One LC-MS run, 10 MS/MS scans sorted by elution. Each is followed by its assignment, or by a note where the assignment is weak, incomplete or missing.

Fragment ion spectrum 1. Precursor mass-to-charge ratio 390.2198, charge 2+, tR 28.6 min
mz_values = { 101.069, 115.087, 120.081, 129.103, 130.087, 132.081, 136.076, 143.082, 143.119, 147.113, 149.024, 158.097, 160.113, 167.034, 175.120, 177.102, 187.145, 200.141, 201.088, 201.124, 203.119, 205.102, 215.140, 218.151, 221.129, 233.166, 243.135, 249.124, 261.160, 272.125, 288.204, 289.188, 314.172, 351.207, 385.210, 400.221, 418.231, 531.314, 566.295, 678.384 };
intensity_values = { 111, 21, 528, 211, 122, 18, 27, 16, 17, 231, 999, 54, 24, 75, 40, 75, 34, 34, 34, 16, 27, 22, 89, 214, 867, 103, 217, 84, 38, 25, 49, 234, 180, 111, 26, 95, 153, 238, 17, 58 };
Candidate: TFIEAAK
Estimated probability: 99%
Mods: none
Elemental formula: C36H58N8O11
What each peak is: 115.087 (int. AA-CO), 120.081 (imm(F)), 129.103 (y1-H2O), 130.087 (y1-NH3), 143.082 (int. AA), 147.113 (y1), 200.141 (y2-H2O), 201.088 (int. EA), 201.124 (y2-NH3), 215.140 (int. IE-CO), 218.151 (y2), 221.129 (a2), 233.166 (int. FI-CO), 243.135 (int. IE), 249.124 (b2), 261.160 (int. FI), 272.125 (int. EAA), 289.188 (y3), 314.172 (int. IEA), 385.210 (int. IEAA), 400.221 (y4-H2O), 418.231 (y4), 531.314 (y5), 678.384 (y6)

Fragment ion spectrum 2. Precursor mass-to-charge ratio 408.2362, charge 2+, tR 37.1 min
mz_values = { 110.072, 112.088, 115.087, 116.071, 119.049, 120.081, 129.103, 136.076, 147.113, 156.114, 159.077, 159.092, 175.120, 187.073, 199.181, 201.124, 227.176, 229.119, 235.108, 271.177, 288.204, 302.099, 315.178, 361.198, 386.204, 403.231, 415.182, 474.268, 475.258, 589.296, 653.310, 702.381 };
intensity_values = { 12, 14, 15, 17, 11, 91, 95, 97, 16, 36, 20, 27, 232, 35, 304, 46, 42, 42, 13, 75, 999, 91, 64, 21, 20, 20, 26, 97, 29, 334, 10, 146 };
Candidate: LLDADIR
Estimated probability: 99%
Mods: none
Elemental formula: C35H62N10O12
What each peak is: 112.088 (imm(R-NH3)), 159.077 (int. DA-CO), 175.120 (y1), 187.073 (int. DA), 199.181 (a2), 201.124 (int. LD-CO), 227.176 (b2), 229.119 (int. LD), 271.177 (y2-NH3), 288.204 (y2), 302.099 (int. DAD), 386.204 (y3-NH3), 403.231 (y3), 415.182 (int. LDAD), 474.268 (y4), 589.296 (y5), 702.381 (y6)

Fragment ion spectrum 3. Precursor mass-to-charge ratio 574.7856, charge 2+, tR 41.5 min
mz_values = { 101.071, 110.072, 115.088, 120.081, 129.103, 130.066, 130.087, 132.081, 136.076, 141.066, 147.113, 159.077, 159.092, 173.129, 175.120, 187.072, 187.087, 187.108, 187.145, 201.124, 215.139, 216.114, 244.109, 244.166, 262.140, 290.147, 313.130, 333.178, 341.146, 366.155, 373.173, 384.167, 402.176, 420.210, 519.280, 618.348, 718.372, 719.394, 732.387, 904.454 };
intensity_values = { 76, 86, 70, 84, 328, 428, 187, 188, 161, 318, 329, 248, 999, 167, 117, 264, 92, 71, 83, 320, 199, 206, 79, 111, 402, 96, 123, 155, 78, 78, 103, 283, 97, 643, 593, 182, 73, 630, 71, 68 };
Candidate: ADGWTVVSADK
Estimated probability: 99%
Mods: none
Elemental formula: C50H77N13O18
What each peak is: 129.103 (y1-H2O), 130.087 (y1-NH3), 147.113 (y1), 159.077 (a2), 159.092 (imm(W)), 173.129 (int. TV-CO), 187.072 (b2), 187.108 (int. VS), 201.124 (int. TV), 216.114 (int. GW-CO), 244.109 (int. GW), 262.140 (y2), 333.178 (y3), 373.173 (int. VSAD), 420.210 (y4), 519.280 (y5), 618.348 (y6), 719.394 (y7)

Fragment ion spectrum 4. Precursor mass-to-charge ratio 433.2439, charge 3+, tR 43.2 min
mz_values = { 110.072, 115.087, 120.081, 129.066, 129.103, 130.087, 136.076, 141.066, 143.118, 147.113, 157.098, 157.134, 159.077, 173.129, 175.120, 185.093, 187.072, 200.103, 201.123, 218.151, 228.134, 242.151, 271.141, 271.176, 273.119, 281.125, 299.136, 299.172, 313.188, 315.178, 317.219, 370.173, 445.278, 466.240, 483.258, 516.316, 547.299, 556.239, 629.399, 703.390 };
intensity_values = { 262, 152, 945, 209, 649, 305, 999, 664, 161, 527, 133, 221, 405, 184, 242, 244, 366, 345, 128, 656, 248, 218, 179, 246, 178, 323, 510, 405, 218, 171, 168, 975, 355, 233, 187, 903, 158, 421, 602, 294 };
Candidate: ADPSNAIIAGAVAK
Estimated probability: 99%
Mods: none
Elemental formula: C56H96N16O19
What each peak is: 129.103 (y1-H2O), 130.087 (y1-NH3), 147.113 (y1), 159.077 (a2), 187.072 (b2), 200.103 (int. AGA), 201.123 (y2-NH3), 218.151 (y2), 228.134 (int. GAV), 242.151 (int. IAG), 273.119 (int. SNA), 281.125 (int. PSN-H2O), 299.136 (int. PSN), 299.172 (int. NAI), 313.188 (int. IAGA), 317.219 (y3), 370.173 (int. PSNA), 445.278 (y5), 483.258 (int. PSNAI), 516.316 (y6), 556.239 (b6), 629.399 (y7)

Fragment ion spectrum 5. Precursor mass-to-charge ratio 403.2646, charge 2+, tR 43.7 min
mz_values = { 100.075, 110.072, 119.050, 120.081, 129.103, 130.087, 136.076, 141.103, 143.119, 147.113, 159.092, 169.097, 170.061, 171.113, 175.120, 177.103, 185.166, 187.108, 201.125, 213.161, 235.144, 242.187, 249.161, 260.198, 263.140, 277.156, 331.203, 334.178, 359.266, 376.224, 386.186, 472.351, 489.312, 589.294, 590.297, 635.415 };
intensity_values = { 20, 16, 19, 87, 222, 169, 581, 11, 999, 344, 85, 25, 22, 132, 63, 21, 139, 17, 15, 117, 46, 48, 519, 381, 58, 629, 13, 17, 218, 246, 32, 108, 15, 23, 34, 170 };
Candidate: AVYIVLK
Estimated probability: 98%
Mods: none
Elemental formula: C40H68N8O9
What each peak is: 129.103 (y1-H2O), 130.087 (y1-NH3), 136.076 (imm(Y)), 143.119 (a2), 147.113 (y1), 171.113 (b2), 185.166 (int. IV-CO), 213.161 (int. IV), 235.144 (int. VY-CO), 242.187 (y2-H2O), 249.161 (int. YI-CO), 260.198 (y2), 263.140 (int. VY), 277.156 (int. YI), 334.178 (b3), 359.266 (y3), 376.224 (int. VYI), 472.351 (y4), 489.312 (int. YIVL), 635.415 (y5)

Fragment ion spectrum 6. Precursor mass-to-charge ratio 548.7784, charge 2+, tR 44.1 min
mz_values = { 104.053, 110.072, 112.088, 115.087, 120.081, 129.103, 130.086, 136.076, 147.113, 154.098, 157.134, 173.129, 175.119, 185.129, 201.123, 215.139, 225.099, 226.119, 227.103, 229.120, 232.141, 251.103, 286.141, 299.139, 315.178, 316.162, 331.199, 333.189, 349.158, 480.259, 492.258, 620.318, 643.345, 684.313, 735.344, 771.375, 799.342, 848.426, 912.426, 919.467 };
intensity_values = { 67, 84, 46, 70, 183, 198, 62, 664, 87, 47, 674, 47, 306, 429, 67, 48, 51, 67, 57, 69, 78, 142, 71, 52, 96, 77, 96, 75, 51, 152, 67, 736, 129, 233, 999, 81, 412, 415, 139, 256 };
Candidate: LAIDGM(+15.99)FTGR
Estimated probability: 99%
Mods: oxidation on M6
Elemental formula: C47H77N13O15S
What each peak is: 104.053 (imm(M)), 112.088 (imm(R-NH3)), 120.081 (imm(F)), 157.134 (a2), 175.119 (y1), 185.129 (b2), 232.141 (y2), 286.141 (int. IDG), 315.178 (y3-H2O), 316.162 (y3-NH3), 333.189 (y3), 480.259 (y4), 620.318 (y6-CH4SO), 684.313 (y6), 735.344 (y7-CH4SO), 799.342 (y7), 848.426 (y8-CH4SO), 912.426 (y8), 919.467 (y9-CH4SO)

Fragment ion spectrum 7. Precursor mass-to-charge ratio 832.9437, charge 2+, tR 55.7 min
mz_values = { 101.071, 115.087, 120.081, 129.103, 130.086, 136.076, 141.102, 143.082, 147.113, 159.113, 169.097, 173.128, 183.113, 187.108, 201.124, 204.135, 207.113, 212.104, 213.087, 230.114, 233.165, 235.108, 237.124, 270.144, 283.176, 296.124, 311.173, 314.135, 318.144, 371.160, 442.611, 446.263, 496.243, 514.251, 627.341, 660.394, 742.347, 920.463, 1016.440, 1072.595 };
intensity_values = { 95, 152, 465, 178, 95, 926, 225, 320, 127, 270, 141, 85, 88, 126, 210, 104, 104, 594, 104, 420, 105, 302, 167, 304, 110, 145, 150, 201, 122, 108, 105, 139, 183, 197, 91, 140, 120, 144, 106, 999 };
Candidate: AASVTYPDTVTIDALK
Estimated probability: 90%
Mods: none
Elemental formula: C74H121N17O26
What each peak is: 115.087 (a2), 129.103 (y1-H2O), 130.086 (y1-NH3), 136.076 (imm(Y)), 143.082 (b2), 147.113 (y1), 159.113 (int. SV-CO), 169.097 (int. SV-H2O), 173.128 (int. VT-CO), 183.113 (int. VT-H2O), 187.108 (int. SV), 201.124 (int. VT), 212.104 (b3-H2O), 213.087 (int. PD), 230.114 (b3), 296.124 (int. PDT-H2O), 311.173 (b4-H2O), 314.135 (int. PDT), 446.263 (y4), 514.251 (int. PDTVT), 627.341 (int. PDTVTI), 660.394 (y6), 1072.595 (y10)

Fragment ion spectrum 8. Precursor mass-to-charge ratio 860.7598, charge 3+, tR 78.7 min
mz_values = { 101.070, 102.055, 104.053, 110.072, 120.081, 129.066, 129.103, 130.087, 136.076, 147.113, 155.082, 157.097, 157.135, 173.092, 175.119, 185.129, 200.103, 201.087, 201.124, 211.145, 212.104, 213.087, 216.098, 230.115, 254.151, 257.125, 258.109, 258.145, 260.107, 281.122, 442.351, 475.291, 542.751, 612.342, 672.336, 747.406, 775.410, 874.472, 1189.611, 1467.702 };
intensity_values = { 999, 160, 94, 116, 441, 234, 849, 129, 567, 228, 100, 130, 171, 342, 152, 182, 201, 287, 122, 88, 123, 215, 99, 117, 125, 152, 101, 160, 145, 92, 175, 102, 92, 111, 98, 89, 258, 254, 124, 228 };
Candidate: AEQTSLAGVGAQYDSEVVYHSLQK
Estimated probability: 90%
Mods: none
Elemental formula: C112H174N30O40
What each peak is: 101.070 (imm(Q)), 102.055 (imm(E)), 110.072 (imm(H)), 129.103 (y1-H2O), 130.087 (y1-NH3), 136.076 (imm(Y)), 147.113 (y1), 173.092 (a2), 201.087 (b2), 257.125 (int. GAQ), 258.145 (y2-NH3), 475.291 (y4), 612.342 (y5), 775.410 (y6), 874.472 (y7), 1189.611 (y10), 1467.702 (y12)

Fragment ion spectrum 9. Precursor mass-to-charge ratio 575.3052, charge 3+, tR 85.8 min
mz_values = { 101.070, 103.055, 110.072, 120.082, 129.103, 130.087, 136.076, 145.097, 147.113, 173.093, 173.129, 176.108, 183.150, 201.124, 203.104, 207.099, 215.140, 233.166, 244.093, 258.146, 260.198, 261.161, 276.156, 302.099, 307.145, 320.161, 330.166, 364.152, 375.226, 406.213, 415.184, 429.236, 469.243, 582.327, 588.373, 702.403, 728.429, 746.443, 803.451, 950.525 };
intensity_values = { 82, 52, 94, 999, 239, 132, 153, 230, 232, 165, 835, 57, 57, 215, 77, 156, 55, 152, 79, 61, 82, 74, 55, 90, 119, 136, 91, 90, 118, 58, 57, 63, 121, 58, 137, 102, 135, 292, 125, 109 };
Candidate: TAFLADDMLGTGGTLLK
Estimated probability: 80%
Other candidates: TAFIADDMLGTGGTLLK (prob. 10%)
The sequence fits with Ile and with Leu.
What each peak is, taking the likeliest candidate: 120.082 (imm(F)), 129.103 (y1-H2O), 130.087 (y1-NH3), 145.097 (a2), 147.113 (y1), 173.093 (b2), 215.140 (int. TL), 233.166 (int. FL-CO), 260.198 (y2), 261.161 (int. FL), 302.099 (int. ADD), 320.161 (b3), 415.184 (int. LADD), 588.373 (y6), 728.429 (y8-H2O), 746.443 (y8)

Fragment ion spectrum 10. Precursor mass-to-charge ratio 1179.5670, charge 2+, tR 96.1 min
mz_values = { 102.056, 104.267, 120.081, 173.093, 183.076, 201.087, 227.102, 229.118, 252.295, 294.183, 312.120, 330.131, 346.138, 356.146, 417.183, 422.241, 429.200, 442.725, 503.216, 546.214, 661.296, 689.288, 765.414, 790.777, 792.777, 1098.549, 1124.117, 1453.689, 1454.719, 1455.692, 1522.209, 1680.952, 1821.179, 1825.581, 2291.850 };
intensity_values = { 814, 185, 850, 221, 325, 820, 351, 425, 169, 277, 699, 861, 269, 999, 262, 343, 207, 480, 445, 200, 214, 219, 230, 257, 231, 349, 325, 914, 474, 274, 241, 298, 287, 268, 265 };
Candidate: EAEVESFIPEEFWTLEGAFK
Estimated probability: 90%
Mods: none
Elemental formula: C111H156N22O35
What each peak is: 102.056 (a1), 120.081 (imm(F)), 173.093 (a2), 183.076 (b2-H2O), 201.087 (b2), 227.102 (int. PE), 229.118 (int. EV), 294.183 (y2), 312.120 (b3-H2O), 330.131 (b3), 356.146 (int. PEE), 422.241 (y4), 429.200 (b4), 503.216 (int. PEEF), 765.414 (y7), 1098.549 (y9), 1453.689 (y12)

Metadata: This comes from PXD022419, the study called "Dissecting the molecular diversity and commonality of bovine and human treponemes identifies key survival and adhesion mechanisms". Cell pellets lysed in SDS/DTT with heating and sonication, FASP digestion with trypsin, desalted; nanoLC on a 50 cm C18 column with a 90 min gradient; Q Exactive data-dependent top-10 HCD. Digestion was done with trypsin. Measured on Q Exactive.